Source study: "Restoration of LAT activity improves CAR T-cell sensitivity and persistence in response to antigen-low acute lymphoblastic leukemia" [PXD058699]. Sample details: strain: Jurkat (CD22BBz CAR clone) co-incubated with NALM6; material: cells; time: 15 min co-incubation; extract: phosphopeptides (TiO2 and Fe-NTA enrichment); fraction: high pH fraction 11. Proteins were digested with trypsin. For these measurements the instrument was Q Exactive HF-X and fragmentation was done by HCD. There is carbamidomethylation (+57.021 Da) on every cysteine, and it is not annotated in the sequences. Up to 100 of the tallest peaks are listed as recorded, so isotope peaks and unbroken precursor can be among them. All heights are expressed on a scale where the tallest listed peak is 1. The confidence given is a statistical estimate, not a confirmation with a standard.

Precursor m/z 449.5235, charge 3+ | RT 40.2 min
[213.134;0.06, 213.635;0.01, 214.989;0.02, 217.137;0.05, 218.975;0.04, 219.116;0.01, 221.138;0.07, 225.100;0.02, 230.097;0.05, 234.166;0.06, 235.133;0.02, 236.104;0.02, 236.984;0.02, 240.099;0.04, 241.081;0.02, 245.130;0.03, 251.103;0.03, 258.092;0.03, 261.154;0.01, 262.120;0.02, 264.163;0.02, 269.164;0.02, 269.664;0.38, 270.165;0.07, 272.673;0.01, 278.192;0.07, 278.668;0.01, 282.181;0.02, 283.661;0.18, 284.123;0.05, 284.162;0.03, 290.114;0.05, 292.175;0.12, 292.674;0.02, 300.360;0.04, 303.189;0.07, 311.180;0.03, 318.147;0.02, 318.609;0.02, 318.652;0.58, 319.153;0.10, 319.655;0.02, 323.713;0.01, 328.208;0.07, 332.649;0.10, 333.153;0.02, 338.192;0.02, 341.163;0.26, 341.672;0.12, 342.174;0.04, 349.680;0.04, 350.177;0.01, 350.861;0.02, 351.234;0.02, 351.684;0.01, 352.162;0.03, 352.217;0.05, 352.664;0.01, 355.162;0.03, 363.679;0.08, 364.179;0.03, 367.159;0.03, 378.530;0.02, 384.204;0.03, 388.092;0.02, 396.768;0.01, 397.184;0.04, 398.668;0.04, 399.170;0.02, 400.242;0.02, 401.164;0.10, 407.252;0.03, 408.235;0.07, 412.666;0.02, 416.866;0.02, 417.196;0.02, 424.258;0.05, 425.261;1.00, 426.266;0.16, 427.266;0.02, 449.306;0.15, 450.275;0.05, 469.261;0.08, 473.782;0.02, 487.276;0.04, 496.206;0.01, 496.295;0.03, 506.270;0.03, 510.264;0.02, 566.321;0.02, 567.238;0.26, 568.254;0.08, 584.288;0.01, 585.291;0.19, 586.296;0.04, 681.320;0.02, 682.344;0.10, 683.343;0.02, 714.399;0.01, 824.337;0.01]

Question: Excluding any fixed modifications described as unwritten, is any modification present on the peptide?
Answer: Affirmative: a heavy SILAC label on R2, phosphorylation on S3, phosphorylation on S5 and a heavy SILAC label on R10.

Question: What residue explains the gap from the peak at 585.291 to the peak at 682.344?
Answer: Here the gap is 97.053, a match for proline (P) with its residue mass of 97.053.

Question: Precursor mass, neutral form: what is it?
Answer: A neutral mass of 1345.549 Da follows from (m/z − 1.00728) × 3.

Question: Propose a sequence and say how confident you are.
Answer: AR(+6)S(ph)PS(ph)PCPFR(+6)
Certainty: almost certain

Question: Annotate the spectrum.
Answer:
| m/z | ion |
|---|---|
| 213.134 | y3++ |
| 213.635 | y3++ isotope |
| 217.137 | b2-NH3 |
| 230.097 | internal PC-CO |
| 234.166 | b2 |
| 245.130 | internal PF |
| 258.092 | internal PC |
| 284.123 | b5-H3PO4++ |
| 303.189 | b3-H3PO4 |
| 311.180 | y2-NH3 |
| 328.208 | y2 |
| 332.649 | b6-H3PO4++ |
| 333.153 | b6-H3PO4++ isotope |
| 341.672 | y5++ |
| 342.174 | y5++ isotope |
| 400.242 | b4-H3PO4 |
| 401.164 | b3 |
| 407.252 | y3-H2O |
| 408.235 | y3-NH3 |
| 412.666 | b7-H3PO4++ |
| 416.866 | precursor-H3PO4+++ |
| 425.261 | y3 |
| 426.266 | y3 isotope |
| 427.266 | y3 2nd isotope |
| 567.238 | b5-H3PO4 |
| 585.291 | y4 |
| 586.296 | y4 isotope |
| 682.344 | y5 |
| 683.343 | y5 isotope |

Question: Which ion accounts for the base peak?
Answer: m/z 425.261 is assigned as y3, that is, the last 3 residues (PFR), charge 1+.

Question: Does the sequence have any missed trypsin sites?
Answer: Zero.

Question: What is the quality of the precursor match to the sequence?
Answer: The error is +3.3 ppm, given a calculated m/z of 449.5220.

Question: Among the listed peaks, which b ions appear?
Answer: b2 and b3.